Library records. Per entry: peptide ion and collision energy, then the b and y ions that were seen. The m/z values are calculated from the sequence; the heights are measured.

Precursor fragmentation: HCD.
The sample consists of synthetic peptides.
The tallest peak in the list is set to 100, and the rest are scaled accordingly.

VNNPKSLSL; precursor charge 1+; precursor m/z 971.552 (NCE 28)
- mz 214.119 intens 7.00 <b2>
- mz 328.162 intens 12.00 <b3>
- mz 425.214 intens 5.00 <b4>
- mz 553.309 intens 13.00 <b5>
- mz 640.341 intens 50.00 <b6>
- mz 644.398 intens 100.00 <y6>
- mz 753.425 intens 73.00 <b7>
- mz 758.441 intens 18.99 <y7>
- mz 840.457 intens 36.01 <b8>
- mz 872.484 intens 6.00 <y8>

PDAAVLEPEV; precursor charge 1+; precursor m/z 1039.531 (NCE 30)
- mz 213.087 intens 12.00 <b2>
- mz 247.129 intens 4.00 <y2>
- mz 284.124 intens 48.00 <b3>
- mz 344.182 intens 46.00 <y3>
- mz 355.161 intens 100.00 <b4>
- mz 454.230 intens 72.02 <b5>
- mz 473.224 intens 4.00 <y4>
- mz 567.314 intens 42.99 <b6>
- mz 696.356 intens 34.01 <b7>

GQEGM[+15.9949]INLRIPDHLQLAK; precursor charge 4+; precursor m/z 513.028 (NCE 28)
- mz 147.113 intens 27.78 <y1>
- mz 186.087 intens 98.14 <b2>
- mz 218.150 intens 9.26 <y2>
- mz 315.130 intens 9.26 <b3>
- mz 331.234 intens 5.55 <y3>
- mz 355.221 intens 20.37 <y6++>
- mz 459.293 intens 14.82 <y4>
- mz 461.261 intens 25.93 <y8++>
- mz 473.281 intens 12.96 <y12+++>
- mz 510.975 intens 33.33 <y13+++>
- mz 517.803 intens 1.85 <y9++>
- mz 559.987 intens 20.37 <y14+++>
- mz 572.377 intens 20.37 <y5>
- mz 578.994 intens 98.14 <y15+++>
- mz 595.854 intens 14.82 <y10++>
- mz 622.008 intens 59.28 <y16+++>
- mz 652.396 intens 29.64 <y11++>
- mz 709.417 intens 100.00 <y12++>
- mz 765.959 intens 74.07 <y13++>
- mz 824.462 intens 9.26 <y7>
- mz 839.477 intens 7.41 <y14++>
- mz 867.988 intens 11.11 <y15++>
- mz 921.515 intens 31.47 <y8>

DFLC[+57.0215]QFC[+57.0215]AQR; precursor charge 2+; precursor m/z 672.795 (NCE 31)
- mz 175.119 intens 13.00 <y1>
- mz 263.103 intens 64.99 <b2>
- mz 303.178 intens 8.00 <y2>
- mz 374.215 intens 17.00 <y3>
- mz 376.187 intens 16.00 <b3>
- mz 485.205 intens 16.00 <y7++>
- mz 534.245 intens 35.01 <y4>
- mz 536.217 intens 3.00 <b4>
- mz 541.747 intens 6.00 <y8++>
- mz 664.276 intens 4.00 <b5>
- mz 681.314 intens 60.99 <y5>
- mz 809.372 intens 66.99 <y6>
- mz 811.344 intens 2.00 <b6>
- mz 969.403 intens 100.00 <y7>
- mz 1082.487 intens 28.00 <y8>

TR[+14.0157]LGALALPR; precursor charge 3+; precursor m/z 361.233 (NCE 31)
- mz 136.589 intens 2.00 <y2++>
- mz 175.119 intens 30.00 <y1>
- mz 193.132 intens 1.00 <y3++>
- mz 257.161 intens 1.00 <b5++>
- mz 272.172 intens 68.99 <y2>
- mz 385.256 intens 36.01 <y3>
- mz 442.277 intens 18.01 <b4>
- mz 456.293 intens 100.00 <y4>
- mz 513.314 intens 77.98 <b5>
- mz 569.377 intens 10.00 <y5>
- mz 626.398 intens 22.00 <b6>
- mz 697.436 intens 16.00 <y7>

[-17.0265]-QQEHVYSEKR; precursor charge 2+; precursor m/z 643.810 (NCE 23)
- mz 175.119 intens 39.99 <y1>
- mz 240.098 intens 3.00 <b2>
- mz 303.214 intens 85.01 <y2>
- mz 432.257 intens 7.00 <y3>
- mz 459.743 intens 50.00 <y7++>
- mz 506.199 intens 54.00 <b4>
- mz 519.289 intens 31.01 <y4>
- mz 524.265 intens 11.00 <y8++>
- mz 605.268 intens 70.02 <b5>
- mz 682.352 intens 100.00 <y5>
- mz 768.331 intens 23.00 <b6>
- mz 781.420 intens 41.99 <y6>
- mz 855.363 intens 5.00 <b7>
- mz 918.479 intens 6.00 <y7>
- mz 984.406 intens 47.00 <b8>
- mz 1112.501 intens 26.00 <b9>

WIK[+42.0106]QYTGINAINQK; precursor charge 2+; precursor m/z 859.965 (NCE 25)
- mz 147.113 intens 4.00 <y1>
- mz 275.171 intens 6.00 <y2>
- mz 300.171 intens 17.00 <b2>
- mz 389.214 intens 41.99 <y3>
- mz 470.276 intens 60.01 <b3>
- mz 502.298 intens 10.00 <y4>
- mz 573.336 intens 12.00 <y5>
- mz 598.335 intens 18.01 <b4>
- mz 609.319 intens 3.00 <b10++>
- mz 687.378 intens 31.01 <y6>
- mz 710.383 intens 100.00 <y12++>
- mz 761.398 intens 17.00 <b5>
- mz 766.925 intens 7.00 <y13++>
- mz 786.912 intens 2.00 <b13++>
- mz 800.462 intens 8.00 <y7>
- mz 857.484 intens 42.99 <y8>
- mz 862.446 intens 8.00 <b6>
- mz 919.467 intens 4.00 <b7>
- mz 958.532 intens 56.98 <y9>
- mz 1032.551 intens 8.00 <b8>
- mz 1121.595 intens 68.99 <y10>
- mz 1146.594 intens 3.00 <b9>
- mz 1217.631 intens 6.00 <b10>
- mz 1249.654 intens 52.00 <y11>
- mz 1330.715 intens 8.00 <b11>
- mz 1419.759 intens 37.01 <y12>
- mz 1444.758 intens 2.00 <b12>
- mz 1532.843 intens 1.00 <y13>

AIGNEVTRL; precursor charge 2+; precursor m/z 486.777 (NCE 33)
- mz 132.102 intens 5.00 <y1>
- mz 185.128 intens 13.00 <b2>
- mz 242.150 intens 2.00 <b3>
- mz 288.203 intens 2.00 <y2>
- mz 389.251 intens 11.00 <y3>
- mz 488.319 intens 15.00 <y4>
- mz 617.362 intens 12.00 <y5>
- mz 731.405 intens 15.00 <y6>
- mz 788.426 intens 100.00 <y7>
- mz 901.510 intens 2.00 <y8>

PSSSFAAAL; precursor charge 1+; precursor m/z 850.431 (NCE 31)
- mz 185.092 intens 26.00 <b2>
- mz 203.139 intens 10.00 <y2>
- mz 272.124 intens 45.00 <b3>
- mz 359.156 intens 41.99 <b4>
- mz 506.225 intens 18.99 <b5>
- mz 577.262 intens 99.02 <b6>
- mz 648.299 intens 100.00 <b7>
- mz 719.336 intens 58.01 <b8>

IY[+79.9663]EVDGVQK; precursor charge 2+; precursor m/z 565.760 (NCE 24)
- mz 147.113 intens 25.00 <y1>
- mz 275.171 intens 22.00 <y2>
- mz 357.121 intens 91.02 <b2>
- mz 374.240 intens 3.00 <y3>
- mz 431.261 intens 47.00 <y4>
- mz 486.164 intens 52.98 <b3>
- mz 546.288 intens 47.00 <y5>
- mz 585.232 intens 26.00 <b4>
- mz 645.357 intens 36.01 <y6>
- mz 700.259 intens 27.00 <b5>
- mz 757.280 intens 15.00 <b6>
- mz 774.399 intens 100.00 <y7>
- mz 856.349 intens 16.00 <b7>
- mz 984.407 intens 7.00 <b8>
- mz 1017.429 intens 81.01 <y8>

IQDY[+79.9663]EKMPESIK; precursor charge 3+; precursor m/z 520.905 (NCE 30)
- mz 147.113 intens 24.00 <y1>
- mz 242.150 intens 14.00 <b2>
- mz 260.197 intens 7.00 <y2>
- mz 287.166 intens 9.00 <y5++>
- mz 347.229 intens 15.00 <y3>
- mz 352.686 intens 2.00 <y6++>
- mz 357.177 intens 3.00 <b3>
- mz 416.733 intens 1.00 <y7++>
- mz 476.271 intens 5.00 <y4>
- mz 573.324 intens 79.98 <y5>
- mz 600.207 intens 2.00 <b4>
- mz 602.770 intens 17.00 <y9++>
- mz 651.260 intens 6.00 <b10++>
- mz 660.283 intens 100.00 <y10++>
- mz 704.365 intens 22.00 <y6>
- mz 724.312 intens 26.00 <y11++>
- mz 729.249 intens 8.00 <b5>
- mz 832.460 intens 10.00 <y7>
- mz 961.502 intens 8.00 <y8>
- mz 988.385 intens 2.00 <b7>
- mz 1204.532 intens 2.00 <y9>

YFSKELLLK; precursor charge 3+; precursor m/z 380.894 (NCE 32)
- mz 147.113 intens 100.00 <y1>
- mz 260.197 intens 68.99 <y2>
- mz 311.139 intens 5.00 <b2>
- mz 372.255 intens 18.99 <y6++>
- mz 373.281 intens 33.01 <y3>
- mz 415.771 intens 25.00 <y7++>
- mz 486.365 intens 18.99 <y4>
- mz 489.305 intens 23.00 <y8++>
- mz 615.408 intens 54.98 <y5>
- mz 655.309 intens 9.00 <b5>
- mz 743.503 intens 23.00 <y6>
- mz 830.535 intens 34.01 <y7>